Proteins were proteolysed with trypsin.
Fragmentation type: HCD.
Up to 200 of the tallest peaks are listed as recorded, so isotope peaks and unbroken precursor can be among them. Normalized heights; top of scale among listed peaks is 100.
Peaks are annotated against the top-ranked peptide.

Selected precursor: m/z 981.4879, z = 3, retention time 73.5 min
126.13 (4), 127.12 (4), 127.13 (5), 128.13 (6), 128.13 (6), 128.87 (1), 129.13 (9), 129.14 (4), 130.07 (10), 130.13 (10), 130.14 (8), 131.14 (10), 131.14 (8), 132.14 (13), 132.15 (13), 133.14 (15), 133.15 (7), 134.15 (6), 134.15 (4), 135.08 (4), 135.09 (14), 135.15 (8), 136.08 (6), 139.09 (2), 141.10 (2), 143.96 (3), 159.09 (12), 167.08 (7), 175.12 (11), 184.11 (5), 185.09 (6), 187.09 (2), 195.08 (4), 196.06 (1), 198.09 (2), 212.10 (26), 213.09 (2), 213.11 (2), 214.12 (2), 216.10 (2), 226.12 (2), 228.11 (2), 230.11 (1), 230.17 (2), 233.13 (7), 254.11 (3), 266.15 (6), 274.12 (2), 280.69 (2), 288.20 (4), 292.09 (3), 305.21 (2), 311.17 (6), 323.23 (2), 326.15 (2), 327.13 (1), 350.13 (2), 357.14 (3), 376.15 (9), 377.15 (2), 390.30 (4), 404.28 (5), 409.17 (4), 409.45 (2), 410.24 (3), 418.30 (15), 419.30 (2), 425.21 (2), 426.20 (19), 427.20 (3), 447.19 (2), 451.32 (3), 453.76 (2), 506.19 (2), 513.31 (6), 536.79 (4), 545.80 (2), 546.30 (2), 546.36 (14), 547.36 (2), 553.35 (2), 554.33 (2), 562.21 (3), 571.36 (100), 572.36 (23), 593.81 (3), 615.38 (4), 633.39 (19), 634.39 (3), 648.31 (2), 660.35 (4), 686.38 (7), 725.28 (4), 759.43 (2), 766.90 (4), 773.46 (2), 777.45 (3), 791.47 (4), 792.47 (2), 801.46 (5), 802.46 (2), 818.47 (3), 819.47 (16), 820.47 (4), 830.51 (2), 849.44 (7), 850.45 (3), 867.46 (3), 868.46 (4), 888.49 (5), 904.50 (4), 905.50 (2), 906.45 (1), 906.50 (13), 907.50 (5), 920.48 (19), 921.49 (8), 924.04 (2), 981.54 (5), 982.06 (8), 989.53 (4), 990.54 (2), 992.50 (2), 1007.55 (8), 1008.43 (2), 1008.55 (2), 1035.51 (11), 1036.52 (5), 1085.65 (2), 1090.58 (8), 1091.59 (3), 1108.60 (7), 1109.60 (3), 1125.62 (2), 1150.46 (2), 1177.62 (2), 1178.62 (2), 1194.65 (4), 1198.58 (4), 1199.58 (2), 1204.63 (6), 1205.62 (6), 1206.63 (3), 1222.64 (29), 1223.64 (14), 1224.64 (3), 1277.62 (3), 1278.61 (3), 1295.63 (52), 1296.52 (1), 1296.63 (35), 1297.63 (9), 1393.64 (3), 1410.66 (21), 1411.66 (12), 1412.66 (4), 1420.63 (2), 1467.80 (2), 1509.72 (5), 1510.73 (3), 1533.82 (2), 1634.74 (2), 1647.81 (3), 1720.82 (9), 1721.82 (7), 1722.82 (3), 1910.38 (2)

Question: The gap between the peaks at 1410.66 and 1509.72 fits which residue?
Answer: It works out to 99.06, which fits valine (V) (residue mass 99.07).

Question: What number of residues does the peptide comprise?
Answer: 23 residues in total.

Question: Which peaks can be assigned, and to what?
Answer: [(126.13, "reporter ion"), (127.12, "reporter ion"), (127.13, "reporter ion"), (128.13, "reporter ion"), (128.13, "reporter ion"), (129.13, "reporter ion"), (129.14, "reporter ion"), (130.13, "reporter ion"), (130.14, "reporter ion"), (131.14, "reporter ion"), (131.14, "reporter ion"), (132.14, "reporter ion"), (132.15, "reporter ion"), (133.14, "reporter ion"), (133.15, "reporter ion"), (134.15, "reporter ion"), (134.15, "reporter ion"), (135.15, "reporter ion"), (136.08, "imm Y"), (159.09, "imm W"), (167.08, "internal-PS-H2O"), (175.12, "y(1)"), (184.11, "internal-NP-CO"), (185.09, "internal-PS"), (198.09, "internal-QS-H2O"), (212.10, "internal-NP"), (213.09, "internal-DP"), (213.11, "internal-NP M+1"), (214.12, "internal-NV"), (216.10, "internal-QS"), (274.12, "internal-SW"), (288.20, "y(2)"), (305.21, "tag ion"), (311.17, "internal-PNV"), (326.15, "internal-NPN"), (350.13, "internal-YDA"), (376.15, "internal-DPY"), (377.15, "internal-DPY M+1"), (390.30, "a(1)"), (418.30, "b(1)"), (419.30, "b(1) M+1"), (425.21, "internal-NPNV"), (426.20, "internal-PNVD"), (427.20, "internal-PNVD M+1"), (447.19, "internal-PYDA"), (546.36, "b(2)"), (547.36, "b(2) M+1"), (553.35, "y(5)-H2O"), (554.33, "y(5)-NH3"), (571.36, "y(5)"), (572.36, "y(5) M+1"), (615.38, "b(3)-H2O"), (633.39, "b(3)"), (634.39, "b(3) M+1"), (648.31, "y(11)^2"), (686.38, "y(6)"), (725.28, "internal-PYDAYD"), (791.47, "a(4)"), (792.47, "a(4) M+1"), (801.46, "b(4)-H2O"), (802.46, "b(4)-H2O M+1"), (819.47, "b(4)"), (820.47, "b(4) M+1"), (849.44, "y(7)"), (850.45, "y(7) M+1"), (888.49, "b(5)-H2O"), (906.50, "b(5)"), (907.50, "b(5) M+1"), (920.48, "y(8)"), (921.49, "y(8) M+1"), (989.53, "b(6)-H2O"), (990.54, "b(6)-H2O M+1"), (1007.55, "b(6)"), (1008.55, "b(6) M+1"), (1035.51, "y(9)"), (1036.52, "y(9) M+1"), (1090.58, "b(7)-H2O"), (1091.59, "b(7)-H2O M+1"), (1108.60, "b(7)"), (1109.60, "b(7) M+1"), (1194.65, "a(8)"), (1198.58, "y(10)"), (1199.58, "y(10) M+1"), (1204.63, "b(8)-H2O"), (1205.62, "b(8)-H2O M+1"), (1206.63, "b(8)-H2O M+2"), (1222.64, "b(8)"), (1223.64, "b(8) M+1"), (1224.64, "b(8) M+2"), (1277.62, "y(11)-H2O"), (1278.61, "y(11)-H2O M+1"), (1295.63, "y(11)"), (1296.63, "y(11) M+1"), (1297.63, "y(11) M+2"), (1393.64, "y(12)-NH3"), (1410.66, "y(12)"), (1411.66, "y(12) M+1"), (1412.66, "y(12) M+2"), (1509.72, "y(13)"), (1510.73, "y(13) M+1"), (1720.82, "y(15)"), (1721.82, "y(15) M+1"), (1722.82, "y(15) M+2")]

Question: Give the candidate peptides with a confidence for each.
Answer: [TMTpro]-IQSWSTTNPNVDPYDAYDPSVLR, high

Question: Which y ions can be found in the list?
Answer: y1, y2, y5, y6, y7, y8, y9, y10, y11, y12, y13 and y15.

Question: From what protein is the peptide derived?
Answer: Striatin (Strn, O55106), residues 540 to 562.

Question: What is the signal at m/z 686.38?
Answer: At m/z 686.38 the ion is y(6), which denotes the last 6 residues (DPSVLR), charge 1+.